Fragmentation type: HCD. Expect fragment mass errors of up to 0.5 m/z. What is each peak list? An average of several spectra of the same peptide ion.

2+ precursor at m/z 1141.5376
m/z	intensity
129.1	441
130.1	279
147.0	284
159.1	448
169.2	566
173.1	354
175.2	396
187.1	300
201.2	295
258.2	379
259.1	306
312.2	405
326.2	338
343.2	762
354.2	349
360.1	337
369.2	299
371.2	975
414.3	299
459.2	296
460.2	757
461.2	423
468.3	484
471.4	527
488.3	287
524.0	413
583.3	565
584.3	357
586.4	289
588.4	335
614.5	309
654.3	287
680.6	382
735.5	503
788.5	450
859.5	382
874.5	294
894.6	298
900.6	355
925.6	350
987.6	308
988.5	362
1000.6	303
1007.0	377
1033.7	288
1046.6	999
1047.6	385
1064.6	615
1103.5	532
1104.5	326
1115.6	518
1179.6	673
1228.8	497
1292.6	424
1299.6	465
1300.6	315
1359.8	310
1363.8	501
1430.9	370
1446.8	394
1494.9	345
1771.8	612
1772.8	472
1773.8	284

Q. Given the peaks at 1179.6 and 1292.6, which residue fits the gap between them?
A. The gap is 113.0, which matches leucine or isoleucine (L/I), residue mass 113.1.

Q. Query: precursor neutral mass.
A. Take the m/z, subtract 1.00728, multiply what remains by 2, and you get 2281.061 Da.

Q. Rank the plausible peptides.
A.
1) SVEEASNAMALDGIM[+15.9949]FEGAPVK [high]

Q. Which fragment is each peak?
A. y1 147.0, y3 343.2, y4 414.3, y5 471.4, y8 894.6, y10 1064.6, y11 1179.6, y12 1292.6, y13 1363.8, y14 1494.9, b2 187.1, b8 788.5, b11 1103.5, y1-H2O 129.1, b2-H2O 169.2, b6-NH3 586.4, a2 159.1, a5 488.3, b11 M+1 1104.5

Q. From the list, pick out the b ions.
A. b2, b8 and b11.

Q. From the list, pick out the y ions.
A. y1, y3, y4, y5, y8, y10, y11, y12, y13 and y14.